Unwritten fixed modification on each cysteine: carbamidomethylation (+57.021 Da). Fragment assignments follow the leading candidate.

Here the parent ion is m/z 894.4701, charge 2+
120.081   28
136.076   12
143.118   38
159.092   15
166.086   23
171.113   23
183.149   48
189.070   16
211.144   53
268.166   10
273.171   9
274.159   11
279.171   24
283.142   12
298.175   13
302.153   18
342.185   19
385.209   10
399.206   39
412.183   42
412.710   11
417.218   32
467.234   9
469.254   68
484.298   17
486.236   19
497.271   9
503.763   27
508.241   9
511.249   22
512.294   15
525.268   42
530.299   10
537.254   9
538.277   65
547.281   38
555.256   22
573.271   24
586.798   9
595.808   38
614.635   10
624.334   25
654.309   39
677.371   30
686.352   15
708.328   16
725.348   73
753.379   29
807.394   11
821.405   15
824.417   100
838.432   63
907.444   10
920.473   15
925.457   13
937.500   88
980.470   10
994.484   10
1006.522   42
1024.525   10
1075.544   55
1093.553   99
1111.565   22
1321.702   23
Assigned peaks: y1 +F 166.09, y2 +I 279.17, y4 +MG 467.23, y6 +PL 677.37, b3 +VPA 268.17, b5 +NE 511.25, b6 +I 624.33, b7 +E 753.38, b8 +A 824.42, b9 +I 937.50, b10 +S 1024.53, b11 +S 1111.57, b13 +PL 1321.70, b8-NH3 807.39, b9-NH3 920.47, b10-H2O 1006.52, b11-H2O 1093.55, internal PAN 283.14, internal SPL 298.18, internal LMG 302.15, internal PLM 342.19, internal ISSP 385.21, internal PLMG 399.21, internal PANE 412.18, internal PLMGI 512.29, internal PANEI 525.27, internal PANEIE 654.31, immonium F 120.08
Potential peptides:
1) VPANEIEAISSPLMGIF: 99%
Theoretical neutral mass: 1786.9175 Da
Mass error: +4.5 ppm
Bonds covered: 11 of 16
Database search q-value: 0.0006
Specificity: one end was not made by the enzyme

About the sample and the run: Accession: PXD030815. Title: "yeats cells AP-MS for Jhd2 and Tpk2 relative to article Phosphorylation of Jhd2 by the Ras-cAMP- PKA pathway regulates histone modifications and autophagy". The sample was taken from Saccharomyces cerevisiae. Sample details: material: affinity-purified protein complexes from cell lysate; medium: YPD rich medium; time: grown to OD600 1.0; extract: anti-FLAG or IgG bead affinity purification, on-bead trypsin digest. Protease used: trypsin. Instrument: Q Exactive HF, HCD.